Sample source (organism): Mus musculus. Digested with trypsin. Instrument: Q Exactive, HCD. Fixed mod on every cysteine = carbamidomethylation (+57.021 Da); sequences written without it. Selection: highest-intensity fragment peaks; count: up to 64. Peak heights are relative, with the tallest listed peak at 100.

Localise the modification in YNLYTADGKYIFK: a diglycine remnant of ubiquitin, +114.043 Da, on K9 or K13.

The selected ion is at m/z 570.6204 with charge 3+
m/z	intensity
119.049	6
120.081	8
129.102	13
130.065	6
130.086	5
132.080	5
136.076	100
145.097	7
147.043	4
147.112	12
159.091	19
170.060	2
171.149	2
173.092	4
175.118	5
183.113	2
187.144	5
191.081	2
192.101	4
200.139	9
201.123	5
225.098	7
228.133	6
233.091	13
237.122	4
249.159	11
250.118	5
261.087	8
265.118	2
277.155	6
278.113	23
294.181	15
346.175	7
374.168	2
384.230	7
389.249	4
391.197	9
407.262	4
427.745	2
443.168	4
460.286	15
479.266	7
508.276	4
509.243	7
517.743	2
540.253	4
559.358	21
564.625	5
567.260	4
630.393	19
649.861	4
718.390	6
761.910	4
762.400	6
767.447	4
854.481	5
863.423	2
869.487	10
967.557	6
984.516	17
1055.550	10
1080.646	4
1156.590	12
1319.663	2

It sits on K9: YNLYTADGK[+114.0429]YIFK. What is seen for y1+ at 147.112, y2+ at 294.181 and y3+ at 407.262 fits K9 and does not fit K13.

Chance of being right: 0.99
What each peak is:
imm(F): 120.081
y1-H2O+: 129.102
y1-NH3+: 130.086
imm(Y): 136.076
internal TA-CO: 145.097
y1+: 147.112
internal TA: 173.092
internal NL-CO: 200.139
internal NL: 228.133
internal YT-CO: 237.122
a2+: 250.118
b2-NH3+: 261.087
internal YT: 265.118
y2-NH3+: 277.155
b2+: 278.113
y2+: 294.181
b3-NH3+: 374.168
b3+: 391.197
y3+: 407.262
y6+: 869.487
y7+: 984.516
y8+: 1055.550
y9+: 1156.590
y10+: 1319.663